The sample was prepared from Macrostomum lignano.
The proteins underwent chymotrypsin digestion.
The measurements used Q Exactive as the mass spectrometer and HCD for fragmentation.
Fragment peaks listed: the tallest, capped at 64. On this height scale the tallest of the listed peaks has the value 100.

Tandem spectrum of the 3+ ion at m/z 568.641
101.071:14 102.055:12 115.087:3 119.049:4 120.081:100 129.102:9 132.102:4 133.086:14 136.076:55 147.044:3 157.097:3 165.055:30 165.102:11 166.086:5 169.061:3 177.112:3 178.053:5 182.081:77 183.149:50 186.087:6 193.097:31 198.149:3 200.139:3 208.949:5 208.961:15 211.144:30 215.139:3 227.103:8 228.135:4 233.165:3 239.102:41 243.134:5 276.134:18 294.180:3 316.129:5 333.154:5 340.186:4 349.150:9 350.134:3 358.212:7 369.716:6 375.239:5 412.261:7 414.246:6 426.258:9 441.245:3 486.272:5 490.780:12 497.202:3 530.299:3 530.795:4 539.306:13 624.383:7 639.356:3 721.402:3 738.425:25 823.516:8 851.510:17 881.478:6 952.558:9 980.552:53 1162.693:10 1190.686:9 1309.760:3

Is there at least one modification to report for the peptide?
No, none to report.

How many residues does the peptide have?
Number of residues: 15.

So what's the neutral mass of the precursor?
1702.901 Da; that is (m/z − 1.00728) times 3.

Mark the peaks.
182.08 is y1 | 239.10 is y2 | 157.10 is b2 | 414.25 is b4 | 624.38 is b6 | 738.43 is b7 | 369.72 is b7²⁺ | 851.51 is b8 | 426.26 is b8²⁺ | 980.55 is b9 | 490.78 is b9²⁺ | 539.31 is b10²⁺ | 1190.69 is b11 | 349.15 is y3-H2O | 350.13 is y3-NH3 | 497.20 is y4-NH3 | 721.40 is b7-NH3 | 530.30 is b10-H2O²⁺ | 530.80 is b10-NH3²⁺ | 129.10 is a2 | 823.52 is a8 | 952.56 is a9 | 1162.69 is a11 | 183.15 is int. PI-CO | 186.09 is int. QG | 200.14 is int. IN-CO | 211.14 is int. PI | 215.14 is int. LE-CO | 227.10 is int. EP | 228.14 is int. IN | 243.13 is int. LE | 276.13 is int. FQ | 333.15 is int. FQG | 340.19 is int. LEP | 358.21 is int. PIF | 486.27 is int. PIFQ | 101.07 is imm. Q | 102.06 is imm. E | 120.08 is imm. F | 136.08 is imm. Y

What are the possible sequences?
#1 VGTRPINLEPIFQGY: 99%

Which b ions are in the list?
b2, b4, b6, b7, b8, b9, b10 and b11.